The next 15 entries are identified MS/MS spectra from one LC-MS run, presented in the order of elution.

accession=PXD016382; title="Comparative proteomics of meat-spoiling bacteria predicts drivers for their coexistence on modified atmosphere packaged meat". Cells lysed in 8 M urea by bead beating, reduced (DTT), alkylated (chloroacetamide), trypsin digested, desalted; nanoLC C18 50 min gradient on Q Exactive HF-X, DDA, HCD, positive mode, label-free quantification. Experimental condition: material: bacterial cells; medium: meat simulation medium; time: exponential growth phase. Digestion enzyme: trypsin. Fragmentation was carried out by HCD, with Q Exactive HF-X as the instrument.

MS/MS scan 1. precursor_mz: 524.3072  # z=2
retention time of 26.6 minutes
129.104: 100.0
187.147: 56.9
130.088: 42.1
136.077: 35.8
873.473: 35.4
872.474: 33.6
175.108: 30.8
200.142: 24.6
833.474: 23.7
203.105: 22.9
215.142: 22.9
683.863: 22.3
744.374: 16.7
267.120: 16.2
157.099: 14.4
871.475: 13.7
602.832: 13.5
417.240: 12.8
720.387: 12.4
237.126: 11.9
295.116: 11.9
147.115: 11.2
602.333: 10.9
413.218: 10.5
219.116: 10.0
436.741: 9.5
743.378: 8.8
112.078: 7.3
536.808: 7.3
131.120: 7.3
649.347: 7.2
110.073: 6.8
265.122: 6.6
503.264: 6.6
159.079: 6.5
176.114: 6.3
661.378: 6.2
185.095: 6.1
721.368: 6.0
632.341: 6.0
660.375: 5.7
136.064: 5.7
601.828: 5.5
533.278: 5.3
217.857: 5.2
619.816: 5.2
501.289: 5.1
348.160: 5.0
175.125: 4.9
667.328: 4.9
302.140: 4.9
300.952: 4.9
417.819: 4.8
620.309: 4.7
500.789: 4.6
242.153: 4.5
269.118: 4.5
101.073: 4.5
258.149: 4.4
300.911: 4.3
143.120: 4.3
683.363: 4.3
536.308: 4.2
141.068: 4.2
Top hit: TILAHVHEK
Confidence: 99%
Elemental formula: C47H78N14O13 | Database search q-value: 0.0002 | Neutral mass: 1046.600 Da
Peak labels: 129.104 is y(1)-H2O, 187.147 is a(2), 130.088 is y(1)-NH3, 833.474 is y(7), 215.142 is b(2), 417.240 is y(7)++, 720.387 is y(6), 147.115 is y(1), 413.218 is y(3), 649.347 is y(5), 110.073 is imm(H), 258.149 is y(2)-H2O

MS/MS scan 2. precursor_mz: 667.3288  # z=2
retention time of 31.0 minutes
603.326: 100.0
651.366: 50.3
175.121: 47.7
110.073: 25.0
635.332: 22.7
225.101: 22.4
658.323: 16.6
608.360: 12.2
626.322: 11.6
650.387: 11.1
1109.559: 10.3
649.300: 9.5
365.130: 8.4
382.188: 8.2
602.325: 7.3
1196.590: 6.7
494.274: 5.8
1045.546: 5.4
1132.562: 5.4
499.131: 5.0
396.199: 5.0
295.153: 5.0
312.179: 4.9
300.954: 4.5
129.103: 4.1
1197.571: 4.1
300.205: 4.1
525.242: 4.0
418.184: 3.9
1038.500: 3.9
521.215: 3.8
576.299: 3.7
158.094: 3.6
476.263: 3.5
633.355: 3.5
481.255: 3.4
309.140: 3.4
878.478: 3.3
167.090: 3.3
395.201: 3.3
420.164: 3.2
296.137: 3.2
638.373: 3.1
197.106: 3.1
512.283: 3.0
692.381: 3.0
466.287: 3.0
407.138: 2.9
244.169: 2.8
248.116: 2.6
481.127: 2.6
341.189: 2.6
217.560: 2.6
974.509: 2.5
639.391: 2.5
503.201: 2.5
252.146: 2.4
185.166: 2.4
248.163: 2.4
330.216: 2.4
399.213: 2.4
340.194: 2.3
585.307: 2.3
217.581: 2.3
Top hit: HSAC[Carbamidomethyl]SVAM[Oxidation]TVVR
Confidence: 98%
Elemental formula: C53H92N18O18S2 | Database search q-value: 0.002 | Neutral mass: 1332.643 Da
Peak labels: 603.326 is y(5)-H2O, 175.121 is y(1), 110.073 is imm(H), 635.332 is p-CH4SO++, 225.101 is b(2), 658.323 is p-H2O++, 1109.559 is y(10), 1196.590 is y(11), 1038.500 is y(9), 158.094 is y(1)-NH3, 878.478 is y(8), 296.137 is b(3), 197.106 is a(2), 692.381 is y(6)

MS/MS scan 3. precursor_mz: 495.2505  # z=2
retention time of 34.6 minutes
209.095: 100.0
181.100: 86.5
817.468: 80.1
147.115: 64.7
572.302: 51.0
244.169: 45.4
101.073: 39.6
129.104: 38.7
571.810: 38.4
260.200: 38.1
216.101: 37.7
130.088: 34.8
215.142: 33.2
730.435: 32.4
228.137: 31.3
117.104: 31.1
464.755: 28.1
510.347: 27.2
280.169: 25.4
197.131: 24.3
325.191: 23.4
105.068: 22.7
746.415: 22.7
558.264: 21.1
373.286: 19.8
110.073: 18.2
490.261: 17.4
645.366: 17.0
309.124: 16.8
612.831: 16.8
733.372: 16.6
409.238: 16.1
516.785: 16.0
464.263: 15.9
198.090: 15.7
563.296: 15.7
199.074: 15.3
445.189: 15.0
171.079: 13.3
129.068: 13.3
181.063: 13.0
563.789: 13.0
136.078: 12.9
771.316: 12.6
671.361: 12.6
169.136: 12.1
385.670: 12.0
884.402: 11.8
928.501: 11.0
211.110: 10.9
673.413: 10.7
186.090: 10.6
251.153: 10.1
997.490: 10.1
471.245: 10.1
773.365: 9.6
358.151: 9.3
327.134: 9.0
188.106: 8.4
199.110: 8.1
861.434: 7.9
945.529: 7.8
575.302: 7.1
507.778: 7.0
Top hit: GAGAGTWVDR
Confidence: 90%
Elemental formula: C42H64N14O14 | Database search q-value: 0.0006 | Neutral mass: 988.486 Da
Peak labels: 101.073 is a(2), 733.372 is y(6), 129.068 is b(2), 186.090 is b(3), 861.434 is y(8), 575.302 is y(4)
Likely also present: EPVQSQSGYHIIK (3+), giving 147.115 is y(1), 260.200 is y(2), 373.286 is y(3), 510.347 is y(4), 673.413 is y(5), 730.435 is y(6), 817.468 is y(7), 945.529 is y(8)

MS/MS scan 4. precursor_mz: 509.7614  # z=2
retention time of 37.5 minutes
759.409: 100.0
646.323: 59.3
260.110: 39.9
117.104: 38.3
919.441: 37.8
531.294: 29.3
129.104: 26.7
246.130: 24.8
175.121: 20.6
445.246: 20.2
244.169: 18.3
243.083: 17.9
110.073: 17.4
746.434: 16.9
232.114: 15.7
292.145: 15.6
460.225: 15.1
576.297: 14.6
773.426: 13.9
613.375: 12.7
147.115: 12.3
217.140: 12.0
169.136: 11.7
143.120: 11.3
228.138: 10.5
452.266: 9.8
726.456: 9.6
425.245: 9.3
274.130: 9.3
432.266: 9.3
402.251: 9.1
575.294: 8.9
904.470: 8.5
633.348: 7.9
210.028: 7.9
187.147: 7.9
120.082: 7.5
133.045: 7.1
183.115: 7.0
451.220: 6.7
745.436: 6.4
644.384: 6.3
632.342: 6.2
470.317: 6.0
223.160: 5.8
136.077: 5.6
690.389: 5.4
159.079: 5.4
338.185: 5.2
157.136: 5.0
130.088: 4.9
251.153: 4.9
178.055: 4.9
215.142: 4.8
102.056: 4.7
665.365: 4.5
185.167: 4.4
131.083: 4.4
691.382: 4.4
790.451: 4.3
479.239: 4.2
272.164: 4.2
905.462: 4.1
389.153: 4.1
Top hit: VC[Carbamidomethyl]LDENIR
Confidence: 99%
Elemental formula: C41H71N13O15S | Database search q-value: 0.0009 | Neutral mass: 1017.508 Da
Peak labels: 759.409 is y(6), 646.323 is y(5), 260.110 is b(2), 919.441 is y(7), 531.294 is y(4), 175.121 is y(1), 232.114 is a(2), 460.225 is y(7)++, 402.251 is y(3), 133.045 is imm(C(cam)), 451.220 is y(7)-H2O++, 102.056 is imm(E), 389.153 is internal C[Carbamidomethyl]LD

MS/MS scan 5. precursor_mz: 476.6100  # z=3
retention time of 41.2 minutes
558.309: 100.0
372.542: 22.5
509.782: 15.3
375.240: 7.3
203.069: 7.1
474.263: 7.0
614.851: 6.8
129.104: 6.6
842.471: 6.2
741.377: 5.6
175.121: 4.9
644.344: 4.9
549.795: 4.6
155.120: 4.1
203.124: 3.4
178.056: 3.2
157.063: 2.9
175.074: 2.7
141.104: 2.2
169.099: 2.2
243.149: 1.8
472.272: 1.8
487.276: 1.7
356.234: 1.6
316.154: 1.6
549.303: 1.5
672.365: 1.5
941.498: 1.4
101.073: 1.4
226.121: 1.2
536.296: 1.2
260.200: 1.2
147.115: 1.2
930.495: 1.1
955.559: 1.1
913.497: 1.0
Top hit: VMNKLPEADIVAK
Confidence: 90%
Elemental formula: C63H110N16O19S | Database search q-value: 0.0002 | Neutral mass: 1426.808 Da
Peak labels: 842.471 is y(8), 203.124 is a(2), 147.115 is y(1), 955.559 is y(9)

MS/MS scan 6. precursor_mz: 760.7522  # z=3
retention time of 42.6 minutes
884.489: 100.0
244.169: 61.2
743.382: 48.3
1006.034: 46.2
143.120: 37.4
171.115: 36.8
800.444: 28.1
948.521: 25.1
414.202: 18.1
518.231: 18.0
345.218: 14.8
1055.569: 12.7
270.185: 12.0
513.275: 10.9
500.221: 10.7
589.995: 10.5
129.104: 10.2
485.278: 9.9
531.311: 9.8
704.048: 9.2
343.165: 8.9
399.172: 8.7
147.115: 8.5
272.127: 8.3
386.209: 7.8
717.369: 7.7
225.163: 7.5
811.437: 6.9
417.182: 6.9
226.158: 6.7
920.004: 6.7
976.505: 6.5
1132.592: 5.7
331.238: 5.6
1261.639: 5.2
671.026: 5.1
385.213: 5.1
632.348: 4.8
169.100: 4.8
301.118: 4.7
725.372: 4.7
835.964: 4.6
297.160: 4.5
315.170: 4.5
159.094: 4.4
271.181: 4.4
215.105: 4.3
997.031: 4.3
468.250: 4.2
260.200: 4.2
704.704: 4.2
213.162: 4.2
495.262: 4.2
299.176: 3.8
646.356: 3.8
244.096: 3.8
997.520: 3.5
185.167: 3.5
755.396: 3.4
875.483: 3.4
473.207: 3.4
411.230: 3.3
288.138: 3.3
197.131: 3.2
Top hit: GLVDGAPAPIKEGVSKDDAEALK
Confidence: 99%
Elemental formula: C99H166N26O35 | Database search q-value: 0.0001 | Neutral mass: 2279.235 Da
Peak labels: 884.489 is y(17)++, 1006.034 is y(20)++, 143.120 is a(2), 171.115 is b(2), 800.444 is y(15)++, 948.521 is y(19)++, 1055.569 is y(21)++, 270.185 is b(3), 513.275 is b(6), 129.104 is y(1)-H2O, 485.278 is a(6), 704.048 is y(21)+++, 343.165 is internal VDGA, 147.115 is y(1), 272.127 is internal VDG, 920.004 is y(18)++, 976.505 is y(9), 1132.592 is y(11), 331.238 is y(3), 1261.639 is y(12), 671.026 is y(20)+++, 385.213 is b(4), 169.100 is internal AP, 835.964 is y(16)++, 297.160 is internal GAPA, 315.170 is internal KEG, 215.105 is internal VD, 997.031 is y(20)-H2O++, 260.200 is y(2), 213.162 is internal LV, 495.262 is b(6)-H2O, 244.096 is internal DGA, 997.520 is y(20)-NH3++, 185.167 is internal LV-CO, 875.483 is y(17)-H2O++

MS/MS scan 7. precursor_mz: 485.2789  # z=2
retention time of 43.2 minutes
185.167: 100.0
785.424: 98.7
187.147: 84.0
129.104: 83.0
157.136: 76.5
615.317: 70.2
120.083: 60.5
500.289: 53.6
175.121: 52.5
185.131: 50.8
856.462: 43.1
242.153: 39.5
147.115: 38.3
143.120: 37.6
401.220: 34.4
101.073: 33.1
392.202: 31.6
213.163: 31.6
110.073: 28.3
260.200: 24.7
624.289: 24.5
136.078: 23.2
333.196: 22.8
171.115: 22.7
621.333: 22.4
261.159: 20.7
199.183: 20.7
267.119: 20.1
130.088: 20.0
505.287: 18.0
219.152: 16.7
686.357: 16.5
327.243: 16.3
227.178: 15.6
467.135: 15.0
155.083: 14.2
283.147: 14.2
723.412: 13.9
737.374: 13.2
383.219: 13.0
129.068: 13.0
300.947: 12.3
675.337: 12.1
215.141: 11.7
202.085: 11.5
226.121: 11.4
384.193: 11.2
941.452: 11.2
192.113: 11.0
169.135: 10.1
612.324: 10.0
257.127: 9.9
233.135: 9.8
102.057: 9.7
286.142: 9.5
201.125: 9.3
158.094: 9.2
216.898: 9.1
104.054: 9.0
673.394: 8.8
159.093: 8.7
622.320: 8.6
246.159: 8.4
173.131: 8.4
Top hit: LAGIDVPER
Confidence: 99%
Elemental formula: C42H72N12O14 | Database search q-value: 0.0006 | Neutral mass: 968.543 Da
Peak labels: 785.424 is y(7), 157.136 is a(2), 615.317 is y(5), 500.289 is y(4), 175.121 is y(1), 185.131 is b(2), 856.462 is y(8), 242.153 is b(3), 401.220 is y(3), 384.193 is y(3)-NH3, 102.057 is imm(E), 286.142 is internal GID, 158.094 is y(1)-NH3

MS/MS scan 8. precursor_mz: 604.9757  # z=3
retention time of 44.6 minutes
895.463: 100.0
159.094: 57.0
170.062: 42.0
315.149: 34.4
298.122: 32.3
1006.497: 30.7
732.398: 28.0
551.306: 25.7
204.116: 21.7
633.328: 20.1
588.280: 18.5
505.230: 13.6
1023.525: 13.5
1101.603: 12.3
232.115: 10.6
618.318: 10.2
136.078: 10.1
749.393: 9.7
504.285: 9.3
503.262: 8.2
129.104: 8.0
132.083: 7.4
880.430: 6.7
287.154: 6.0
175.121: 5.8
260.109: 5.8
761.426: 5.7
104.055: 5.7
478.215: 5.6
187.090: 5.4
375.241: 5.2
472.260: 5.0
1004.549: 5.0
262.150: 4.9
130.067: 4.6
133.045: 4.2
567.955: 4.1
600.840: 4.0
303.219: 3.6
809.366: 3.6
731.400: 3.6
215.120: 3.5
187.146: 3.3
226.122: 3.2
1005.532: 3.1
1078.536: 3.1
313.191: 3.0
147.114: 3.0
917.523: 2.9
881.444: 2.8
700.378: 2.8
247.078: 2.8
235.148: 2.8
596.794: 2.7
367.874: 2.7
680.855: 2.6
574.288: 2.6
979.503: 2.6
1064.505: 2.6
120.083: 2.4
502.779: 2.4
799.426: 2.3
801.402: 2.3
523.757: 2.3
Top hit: DKTIYSDGTTILGADDK
Confidence: 90%
Elemental formula: C77H125N19O31 | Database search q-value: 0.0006 | Neutral mass: 1811.905 Da
Peak labels: 588.280 is y(12)-NH3++, 505.230 is y(5), 618.318 is y(6), 136.078 is imm(Y), 129.104 is y(1)-H2O, 731.400 is y(7), 226.122 is b(2)-H2O, 147.114 is y(1), 596.794 is y(12)++, 1064.505 is b(10)-H2O
Likely also present: WQYVEEISR (2+), giving 175.121 is y(1), 315.149 is b(2), 375.241 is y(3), 478.215 is b(3), 504.285 is y(4), 633.328 is y(5), 732.398 is y(6), 895.463 is y(7), 1023.525 is y(8)

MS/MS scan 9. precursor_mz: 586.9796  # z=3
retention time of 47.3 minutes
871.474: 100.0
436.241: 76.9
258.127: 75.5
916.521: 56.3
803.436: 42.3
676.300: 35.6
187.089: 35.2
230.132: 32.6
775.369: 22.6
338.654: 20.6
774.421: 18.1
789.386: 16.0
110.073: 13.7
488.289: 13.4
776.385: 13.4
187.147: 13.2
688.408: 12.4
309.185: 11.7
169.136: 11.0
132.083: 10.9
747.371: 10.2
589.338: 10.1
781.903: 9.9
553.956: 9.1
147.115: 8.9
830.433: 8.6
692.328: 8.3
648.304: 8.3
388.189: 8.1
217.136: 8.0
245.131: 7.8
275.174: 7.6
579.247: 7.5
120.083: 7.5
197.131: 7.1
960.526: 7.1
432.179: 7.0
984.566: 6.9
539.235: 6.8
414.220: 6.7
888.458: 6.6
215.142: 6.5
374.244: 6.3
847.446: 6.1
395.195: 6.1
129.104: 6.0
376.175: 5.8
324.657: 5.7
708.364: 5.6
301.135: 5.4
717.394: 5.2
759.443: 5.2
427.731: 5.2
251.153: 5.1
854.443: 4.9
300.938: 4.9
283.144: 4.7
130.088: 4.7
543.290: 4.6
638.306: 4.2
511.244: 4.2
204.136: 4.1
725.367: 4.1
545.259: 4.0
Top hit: VPFMYHIPGQTNGGIK
Confidence: 99%
Elemental formula: C81H123N21O21S | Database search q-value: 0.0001 | Neutral mass: 1757.917 Da
Peak labels: 871.474 is y(9), 436.241 is y(9)++, 676.300 is internal PFMYH, 775.369 is b(6), 774.421 is y(8), 789.386 is internal PFMYHI, 110.073 is imm(H), 488.289 is y(5), 169.136 is a(2), 747.371 is a(6), 589.338 is y(6), 781.903 is y(14)++, 553.956 is y(15)+++, 147.115 is y(1), 830.433 is y(15)++, 388.189 is b(6)++, 579.247 is internal FMYH, 120.083 is imm(F), 197.131 is b(2), 432.179 is internal MYH, 984.566 is y(10), 539.235 is internal PFMY, 414.220 is internal YHI, 888.458 is b(7), 374.244 is y(4), 129.104 is y(1)-H2O, 376.175 is internal PFM, 708.364 is y(13)++, 717.394 is y(7), 427.731 is y(9)-NH3++, 854.443 is y(9)-NH3, 283.144 is internal PGQ, 130.088 is y(1)-NH3, 638.306 is b(5), 545.259 is internal MYHI
Likely also present: AWIDTVNVAGK (2+), giving 204.136 is y(2), 258.127 is b(2), 275.174 is y(3), 688.408 is y(7), 803.436 is y(8), 916.521 is y(9)

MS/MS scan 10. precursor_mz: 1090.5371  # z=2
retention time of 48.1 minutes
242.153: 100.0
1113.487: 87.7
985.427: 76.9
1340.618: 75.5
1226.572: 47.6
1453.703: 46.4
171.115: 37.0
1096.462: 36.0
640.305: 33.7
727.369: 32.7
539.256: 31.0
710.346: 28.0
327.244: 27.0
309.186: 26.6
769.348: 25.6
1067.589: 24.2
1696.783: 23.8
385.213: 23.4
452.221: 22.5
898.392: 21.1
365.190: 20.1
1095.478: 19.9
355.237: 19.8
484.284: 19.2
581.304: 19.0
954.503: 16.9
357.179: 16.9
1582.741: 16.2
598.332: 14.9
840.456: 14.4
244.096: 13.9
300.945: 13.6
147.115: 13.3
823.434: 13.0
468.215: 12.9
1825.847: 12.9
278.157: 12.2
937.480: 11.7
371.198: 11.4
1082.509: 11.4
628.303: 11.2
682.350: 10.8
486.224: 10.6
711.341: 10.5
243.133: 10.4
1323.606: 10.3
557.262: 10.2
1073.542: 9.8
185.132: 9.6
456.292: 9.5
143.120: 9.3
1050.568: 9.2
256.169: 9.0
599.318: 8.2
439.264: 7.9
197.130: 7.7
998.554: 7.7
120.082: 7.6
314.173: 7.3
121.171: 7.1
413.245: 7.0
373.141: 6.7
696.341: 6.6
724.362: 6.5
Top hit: VAALENELNIQSEETSSSMK
Confidence: 99%
Elemental formula: C89H150N24O37S | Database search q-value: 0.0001 | Neutral mass: 2179.060 Da
Peak labels: 242.153 is b(3), 1113.487 is y(10), 985.427 is y(9), 1340.618 is y(12), 1226.572 is y(11), 1453.703 is y(13), 171.115 is b(2), 1096.462 is y(10)-NH3, 640.305 is y(6), 727.369 is b(7), 539.256 is y(5), 710.346 is b(7)-NH3, 327.244 is a(4), 769.348 is y(7), 1067.589 is b(10), 1696.783 is y(15), 385.213 is internal AALE, 452.221 is y(4), 898.392 is y(8), 365.190 is y(3), 1095.478 is y(10)-H2O, 355.237 is b(4), 484.284 is b(5), 581.304 is b(6)-NH3, 954.503 is b(9), 357.179 is internal LEN, 1582.741 is y(14), 598.332 is b(6), 840.456 is b(8), 244.096 is internal EN, 147.115 is y(1), 823.434 is b(8)-NH3, 1825.847 is y(16), 278.157 is y(2), 937.480 is b(9)-NH3, 486.224 is internal LENE, 185.132 is internal AL, 143.120 is a(2), 1050.568 is b(10)-NH3, 256.169 is internal AAL, 314.173 is internal ALE, 373.141 is internal ENE

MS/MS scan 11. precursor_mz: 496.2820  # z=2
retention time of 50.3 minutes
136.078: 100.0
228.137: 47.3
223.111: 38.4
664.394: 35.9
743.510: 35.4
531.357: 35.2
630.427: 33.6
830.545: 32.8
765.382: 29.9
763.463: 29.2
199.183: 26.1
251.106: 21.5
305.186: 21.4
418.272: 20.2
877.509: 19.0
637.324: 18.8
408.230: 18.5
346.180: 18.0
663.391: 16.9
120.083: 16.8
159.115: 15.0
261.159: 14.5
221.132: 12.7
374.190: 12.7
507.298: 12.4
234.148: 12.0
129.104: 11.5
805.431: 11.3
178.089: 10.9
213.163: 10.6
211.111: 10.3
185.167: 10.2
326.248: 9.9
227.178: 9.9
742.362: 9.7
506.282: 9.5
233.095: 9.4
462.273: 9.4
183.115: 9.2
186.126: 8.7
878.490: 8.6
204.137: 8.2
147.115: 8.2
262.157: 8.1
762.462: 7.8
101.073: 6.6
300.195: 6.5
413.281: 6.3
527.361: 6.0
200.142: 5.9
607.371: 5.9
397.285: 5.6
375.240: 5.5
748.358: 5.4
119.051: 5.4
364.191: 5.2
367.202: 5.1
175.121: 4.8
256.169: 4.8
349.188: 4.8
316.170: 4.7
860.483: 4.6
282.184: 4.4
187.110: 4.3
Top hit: LLQMMLSR
Confidence: 90%
Elemental formula: C42H78N12O11S2 | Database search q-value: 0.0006 | Neutral mass: 990.549 Da
Peak labels: 765.382 is y(6), 199.183 is a(2), 637.324 is y(5), 374.190 is y(6)-H2O++, 227.178 is b(2), 506.282 is y(4), 262.157 is y(2), 101.073 is imm(Q), 375.240 is y(3), 748.358 is y(6)-NH3, 175.121 is y(1)

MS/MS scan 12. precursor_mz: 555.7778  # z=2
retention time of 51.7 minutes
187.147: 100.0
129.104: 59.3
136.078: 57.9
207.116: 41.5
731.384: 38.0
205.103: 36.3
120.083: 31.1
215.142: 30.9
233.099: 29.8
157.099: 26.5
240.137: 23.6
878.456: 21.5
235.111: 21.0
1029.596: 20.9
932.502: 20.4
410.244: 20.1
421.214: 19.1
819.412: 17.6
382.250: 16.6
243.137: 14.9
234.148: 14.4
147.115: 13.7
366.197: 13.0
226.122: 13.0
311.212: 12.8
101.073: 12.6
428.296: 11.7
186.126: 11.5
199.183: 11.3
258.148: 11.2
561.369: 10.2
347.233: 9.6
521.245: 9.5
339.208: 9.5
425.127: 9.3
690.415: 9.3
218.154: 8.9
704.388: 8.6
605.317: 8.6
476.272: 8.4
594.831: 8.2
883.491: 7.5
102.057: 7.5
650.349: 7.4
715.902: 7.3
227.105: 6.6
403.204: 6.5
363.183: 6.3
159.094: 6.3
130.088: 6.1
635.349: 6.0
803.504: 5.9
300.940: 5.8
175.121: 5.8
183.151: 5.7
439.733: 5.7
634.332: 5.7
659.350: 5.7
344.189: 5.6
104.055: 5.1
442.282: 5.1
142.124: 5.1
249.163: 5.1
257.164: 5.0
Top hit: TMFPLGGMEK
Confidence: 99%
Elemental formula: C49H79N11O14S2 | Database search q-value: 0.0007 | Neutral mass: 1109.541 Da
Peak labels: 129.104 is y(1)-H2O, 731.384 is y(7), 205.103 is a(2), 120.083 is imm(F), 233.099 is b(2), 878.456 is y(8), 147.115 is y(1), 366.197 is y(7)++, 258.148 is y(2)-H2O, 521.245 is y(5), 102.057 is imm(E), 130.088 is y(1)-NH3, 439.733 is y(8)++, 634.332 is y(6), 104.055 is imm(M)

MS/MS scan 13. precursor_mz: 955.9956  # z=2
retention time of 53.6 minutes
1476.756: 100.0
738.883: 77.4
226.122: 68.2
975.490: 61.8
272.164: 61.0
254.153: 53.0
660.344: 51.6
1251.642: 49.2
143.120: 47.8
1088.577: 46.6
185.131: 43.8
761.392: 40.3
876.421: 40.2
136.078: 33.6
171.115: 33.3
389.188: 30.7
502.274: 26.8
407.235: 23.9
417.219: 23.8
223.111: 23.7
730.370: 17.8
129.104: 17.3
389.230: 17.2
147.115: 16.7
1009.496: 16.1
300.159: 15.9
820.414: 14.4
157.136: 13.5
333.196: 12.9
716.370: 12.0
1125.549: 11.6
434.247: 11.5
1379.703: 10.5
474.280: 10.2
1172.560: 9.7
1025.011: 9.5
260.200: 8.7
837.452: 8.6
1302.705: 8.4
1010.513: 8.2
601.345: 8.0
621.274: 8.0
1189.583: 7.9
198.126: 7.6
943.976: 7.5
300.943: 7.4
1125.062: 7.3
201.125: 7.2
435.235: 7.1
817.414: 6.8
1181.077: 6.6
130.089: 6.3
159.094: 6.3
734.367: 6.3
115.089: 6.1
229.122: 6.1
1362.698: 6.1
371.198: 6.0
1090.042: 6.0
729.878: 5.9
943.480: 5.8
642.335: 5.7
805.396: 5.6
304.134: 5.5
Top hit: IASYPQYIVDTPETWK
Confidence: 99%
Elemental formula: C90H131N19O27 | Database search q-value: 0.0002 | Neutral mass: 1909.977 Da
Peak labels: 1476.756 is y(12), 738.883 is y(12)++, 226.122 is internal PQ, 975.490 is y(8), 272.164 is b(3), 254.153 is b(3)-H2O, 660.344 is b(6), 1251.642 is b(11), 1088.577 is y(9), 185.131 is b(2), 761.392 is y(6), 876.421 is y(7), 136.078 is imm(Y), 389.188 is internal YPQ, 502.274 is internal PQYI, 417.219 is b(4)-H2O, 730.370 is y(12)-NH3++, 129.104 is y(1)-H2O, 147.115 is y(1), 820.414 is y(13)++, 157.136 is a(2), 333.196 is y(2), 716.370 is internal PQYIVD, 434.247 is y(3), 1379.703 is y(11), 601.345 is internal PQYIV, 198.126 is internal PQ-CO, 130.089 is y(1)-NH3, 159.094 is imm(W), 729.878 is y(12)-H2O++, 642.335 is b(6)-H2O, 805.396 is b(7)-H2O

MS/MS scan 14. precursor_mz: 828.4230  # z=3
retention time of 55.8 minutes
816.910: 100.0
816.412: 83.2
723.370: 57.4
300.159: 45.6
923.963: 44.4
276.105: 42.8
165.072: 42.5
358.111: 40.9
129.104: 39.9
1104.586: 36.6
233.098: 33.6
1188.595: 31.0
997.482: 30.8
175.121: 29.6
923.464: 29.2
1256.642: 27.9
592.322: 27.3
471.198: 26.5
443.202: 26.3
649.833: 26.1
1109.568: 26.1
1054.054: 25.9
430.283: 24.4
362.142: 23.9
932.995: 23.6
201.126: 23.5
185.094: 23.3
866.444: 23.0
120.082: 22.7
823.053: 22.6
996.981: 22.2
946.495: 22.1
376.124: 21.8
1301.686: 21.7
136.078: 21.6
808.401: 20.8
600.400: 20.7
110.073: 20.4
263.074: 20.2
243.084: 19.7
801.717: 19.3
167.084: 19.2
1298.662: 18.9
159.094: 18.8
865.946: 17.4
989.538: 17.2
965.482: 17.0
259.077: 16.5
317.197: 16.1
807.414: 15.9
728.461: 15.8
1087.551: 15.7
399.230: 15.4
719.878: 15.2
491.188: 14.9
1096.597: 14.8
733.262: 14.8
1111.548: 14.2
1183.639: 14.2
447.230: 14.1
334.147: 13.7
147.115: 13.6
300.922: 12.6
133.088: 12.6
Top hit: M[Oxidation]QTEINGAIAHLTADNALAEIDR
Confidence: 90%
Elemental formula: C103H171N31O38S | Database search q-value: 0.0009 | Neutral mass: 2482.247 Da
Peak labels: 276.105 is b(2), 1104.586 is y(21)++, 1188.595 is y(11), 175.121 is y(1), 1054.054 is y(20)++, 932.995 is y(18)++, 1301.686 is y(12), 110.073 is imm(H), 989.538 is y(19)++, 259.077 is b(2)-NH3, 1087.551 is y(10), 719.878 is y(13)++

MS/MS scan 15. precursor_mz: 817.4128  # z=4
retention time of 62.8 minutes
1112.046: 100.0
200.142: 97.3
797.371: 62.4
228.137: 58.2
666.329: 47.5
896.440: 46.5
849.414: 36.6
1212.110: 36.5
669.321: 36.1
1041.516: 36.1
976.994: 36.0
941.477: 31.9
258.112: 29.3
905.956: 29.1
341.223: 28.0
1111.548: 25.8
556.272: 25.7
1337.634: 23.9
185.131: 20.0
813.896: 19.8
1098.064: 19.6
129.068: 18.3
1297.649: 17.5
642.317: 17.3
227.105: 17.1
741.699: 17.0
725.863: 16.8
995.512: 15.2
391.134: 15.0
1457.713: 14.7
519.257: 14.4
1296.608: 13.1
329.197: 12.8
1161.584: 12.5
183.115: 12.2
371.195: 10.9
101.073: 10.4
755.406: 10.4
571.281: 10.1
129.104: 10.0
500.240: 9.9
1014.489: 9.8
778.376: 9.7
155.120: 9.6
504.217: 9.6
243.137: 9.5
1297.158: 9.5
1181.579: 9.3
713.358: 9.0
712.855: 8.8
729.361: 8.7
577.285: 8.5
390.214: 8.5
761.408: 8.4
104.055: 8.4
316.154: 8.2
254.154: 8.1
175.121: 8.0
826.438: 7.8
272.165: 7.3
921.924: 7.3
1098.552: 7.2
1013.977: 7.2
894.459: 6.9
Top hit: NLIDSMGITVPVALHLDHGDYEDALEC[Carbamidomethyl]IR
Confidence: 90%
Elemental formula: C141H224N38O47S2 | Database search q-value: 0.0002 | Neutral mass: 3265.622 Da
Peak labels: 1112.046 is y(19)++, 200.142 is a(2), 228.137 is b(2), 1212.110 is y(21)++, 341.223 is b(3), 1297.649 is y(23)++ isotope, 741.699 is y(19)+++, 391.134 is internal DSMG, 1161.584 is y(20)++, 1297.158 is y(23)++, 577.285 is y(4), 761.408 is y(6), 104.055 is imm(M), 316.154 is internal IDS, 254.154 is internal GIT-H2O, 175.121 is y(1), 272.165 is internal GIT, 921.924 is y(15)++, 1013.977 is y(17)++
Likely also present: GAELEAAIAAMKDGEVVMFENTR (3+), giving 129.068 is b(2), 258.112 is b(3), 371.195 is b(4), 390.214 is y(3), 500.240 is b(5), 519.257 is y(4), 571.281 is b(6), 642.317 is b(7), 666.329 is y(5), 755.406 is b(8), 797.371 is y(6), 826.438 is b(9), 896.440 is y(7), 995.512 is y(8), 1181.579 is y(10), 1296.608 is y(11), 1457.713 is b(15)